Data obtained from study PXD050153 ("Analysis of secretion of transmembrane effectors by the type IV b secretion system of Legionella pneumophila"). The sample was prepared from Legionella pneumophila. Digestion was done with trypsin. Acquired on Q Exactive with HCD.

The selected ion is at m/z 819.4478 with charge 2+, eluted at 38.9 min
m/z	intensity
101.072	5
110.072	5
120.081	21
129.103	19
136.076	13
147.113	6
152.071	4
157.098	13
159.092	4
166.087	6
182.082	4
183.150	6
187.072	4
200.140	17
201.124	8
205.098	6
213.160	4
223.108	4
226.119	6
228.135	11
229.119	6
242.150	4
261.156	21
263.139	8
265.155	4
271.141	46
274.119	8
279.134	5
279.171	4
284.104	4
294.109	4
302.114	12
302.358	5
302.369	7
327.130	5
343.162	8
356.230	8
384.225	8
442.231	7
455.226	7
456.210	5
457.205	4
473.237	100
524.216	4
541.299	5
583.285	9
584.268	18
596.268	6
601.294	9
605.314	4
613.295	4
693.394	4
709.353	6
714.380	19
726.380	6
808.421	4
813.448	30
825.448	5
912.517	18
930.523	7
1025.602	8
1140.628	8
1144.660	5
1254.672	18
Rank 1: GVNINDLVVLQPDNK 99%
Modifications: none
Elemental formula: C71H120N20O24
Calculated mass: 1636.8784 Da
Error: +1.6 ppm
Share of listed intensity explained: 74%
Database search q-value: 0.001
Source protein: Efflux RND transporter periplasmic adaptor subunit (JBK99_10345, A0AAN5Q124)
Residues: 308-322
Protein's organism: Legionella pneumophila
Labelled peaks: 147.113: y1+, 261.156: y2+, 473.237: y4+, 601.294: y5+, 714.380: y6+, 813.448: y7+, 912.517: y8+, 1025.602: y9+, 1140.628: y10+, 1254.672: y11+, 157.098: b2+, 271.141: b3+, 384.225: b4+, 613.295: b6+, 726.380: b7+, 825.448: b8+, 455.226: y4-H2O+, 456.210: y4-NH3+, 583.285: y5-H2O+, 584.268: y5-NH3+, 596.268: b6-NH3+, 709.353: b7-NH3+, 808.421: b8-NH3+, 129.103: a2+, 356.230: a4+, 200.140: int NI-CO, 201.124: int DL-CO, 213.160: int LV, 226.119: int QP, 228.135: int NI, 229.119: int DL, 242.150: int LQ, 327.130: int PDN, 343.162: int IND, 442.231: int NDLV, 457.205: int NIND, 101.072: immonium Q